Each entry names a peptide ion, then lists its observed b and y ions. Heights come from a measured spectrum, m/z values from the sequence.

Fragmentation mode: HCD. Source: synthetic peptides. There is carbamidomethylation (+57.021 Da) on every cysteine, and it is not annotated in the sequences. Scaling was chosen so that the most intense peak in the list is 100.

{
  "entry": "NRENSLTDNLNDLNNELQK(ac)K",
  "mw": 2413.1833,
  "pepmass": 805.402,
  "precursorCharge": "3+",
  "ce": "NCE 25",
  "ions": [[147.113,37,"y1"],[271.151,4,"b2"],[317.218,59,"y2"],[400.194,4,"b3"],[408.204,4,"b7^2+"],[445.277,41,"y3"],[458.248,2,"y7^2+"],[465.717,9,"b8^2+"],[514.237,30,"b4"],[514.790,10,"y8^2+"],[522.739,31,"b9^2+"],[558.361,47,"y4"],[579.281,73,"b10^2+"],[601.269,20,"b5"],[629.325,9,"y10^2+"],[636.302,5,"b11^2+"],[687.404,23,"y5"],[693.816,38,"b12^2+"],[714.353,55,"b6"],[750.358,13,"b13^2+"],[800.402,26,"y13^2+"],[801.446,53,"y6"],[807.379,9,"b14^2+"],[815.401,39,"b7"],[864.401,9,"b15^2+"],[915.489,100,"y7"],[928.922,18,"b16^2+"],[930.428,50,"b8"],[985.464,3,"b17^2+"],[1028.573,32,"y8"],[1044.470,68,"b9"],[1049.493,4,"b18^2+"],[1134.546,9,"b19^2+"],[1143.600,44,"y9"],[1157.555,36,"b10"],[1257.643,72,"y10"],[1271.597,12,"b11"],[1370.727,4,"y11"],[1386.624,15,"b12"],[1499.708,7,"b13"]]
}

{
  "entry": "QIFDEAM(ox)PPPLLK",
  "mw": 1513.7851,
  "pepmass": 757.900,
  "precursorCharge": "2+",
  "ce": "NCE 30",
  "ions": [[147.113,7,"y1"],[242.150,20,"b2"],[260.197,7,"y2"],[373.281,2,"y3"],[389.218,4,"b3"],[406.241,2,"y7^2+"],[470.334,9,"y4"],[504.245,1,"b4"],[567.386,17,"y5"],[633.288,2,"b5"],[664.439,100,"y6"],[704.325,3,"b6"],[811.475,11,"y7"],[851.360,2,"b7"],[882.512,11,"y8"],[1011.554,6,"y9"],[1126.581,9,"y10"],[1273.650,18,"y11"]]
}

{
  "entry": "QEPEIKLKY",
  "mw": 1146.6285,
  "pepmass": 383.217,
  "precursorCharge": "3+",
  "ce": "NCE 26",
  "ions": [[182.081,11,"y1"],[258.108,2,"b2"],[276.181,2,"y4^2+"],[310.176,5,"y2"],[332.723,18,"y5^2+"],[397.245,3,"y6^2+"],[423.260,7,"y3"],[445.771,100,"y7^2+"],[483.785,10,"b8^2+"],[551.355,8,"y4"],[664.439,6,"y5"],[793.482,3,"y6"]]
}

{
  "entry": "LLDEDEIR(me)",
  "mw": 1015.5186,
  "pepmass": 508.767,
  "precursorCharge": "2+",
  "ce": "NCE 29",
  "ions": [[189.135,3,"y1"],[227.175,13,"b2"],[302.219,5,"y2"],[342.202,4,"b3"],[431.261,5,"y3"],[452.225,2,"y7^2+"],[546.288,8,"y4"],[675.331,15,"y5"],[790.358,100,"y6"],[903.442,21,"y7"]]
}

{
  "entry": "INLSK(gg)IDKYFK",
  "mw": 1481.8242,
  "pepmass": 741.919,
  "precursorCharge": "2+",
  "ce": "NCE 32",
  "ions": [[147.113,38,"y1"],[228.134,100,"b2"],[294.181,33,"y2"],[341.218,13,"b3"],[457.245,22,"y3"],[528.298,10,"y7^2+"],[571.814,23,"y8^2+"],[585.340,27,"y4"],[628.356,35,"y9^2+"],[670.388,8,"b5"],[685.377,53,"y10^2+"],[700.366,29,"y5"],[783.472,7,"b6"],[813.451,34,"y6"],[898.499,8,"b7"],[1055.588,23,"y7"],[1142.620,63,"y8"],[1189.658,17,"b9"],[1255.704,31,"y9"],[1336.726,13,"b10"],[1369.747,9,"y10"]]
}

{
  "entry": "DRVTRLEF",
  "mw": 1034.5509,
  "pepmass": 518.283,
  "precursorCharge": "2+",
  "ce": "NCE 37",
  "ions": [[166.086,23,"y1"],[272.135,8,"b2"],[295.129,1,"y2"],[314.680,18,"b5^2+"],[371.204,5,"b3"],[435.743,22,"b7^2+"],[460.769,100,"y7^2+"],[472.251,5,"b4"],[564.314,5,"y4"],[665.362,17,"y5"],[764.430,23,"y6"]]
}

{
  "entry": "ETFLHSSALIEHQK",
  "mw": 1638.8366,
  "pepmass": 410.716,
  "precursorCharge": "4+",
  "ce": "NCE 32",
  "ions": [[147.113,12,"y1"],[206.619,8,"y3^2+"],[271.140,4,"y4^2+"],[275.171,33,"y2"],[327.682,25,"y5^2+"],[338.186,6,"y9^3+"],[383.872,39,"y10^3+"],[412.230,65,"y3"],[419.743,7,"y7^2+"],[421.567,19,"y11^3+"],[463.259,6,"y8^2+"],[470.589,10,"y12^3+"],[493.751,2,"b9^2+"],[506.775,18,"y9^2+"],[541.273,100,"y4"],[575.304,35,"y10^2+"],[631.846,4,"y11^2+"],[654.357,78,"y5"],[683.344,1,"b12^2+"],[767.441,16,"y6"],[838.478,7,"y7"],[925.510,7,"y8"],[1012.542,11,"y9"]]
}

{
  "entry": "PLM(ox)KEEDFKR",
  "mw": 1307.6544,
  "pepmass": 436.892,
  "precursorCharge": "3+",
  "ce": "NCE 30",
  "ions": [[175.119,73,"y1"],[211.144,37,"b2"],[225.645,96,"y3^2+"],[283.158,15,"y4^2+"],[303.214,29,"y2"],[358.180,26,"b3"],[412.201,10,"y6^2+"],[430.197,9,"b7^2+"],[450.282,64,"y3"],[476.248,45,"y7^2+"],[549.766,91,"y8^2+"],[565.309,65,"y4"],[606.308,100,"y9^2+"],[615.317,8,"b5"],[694.352,53,"y5"],[823.394,80,"y6"],[859.387,10,"b7"],[951.489,42,"y7"]]
}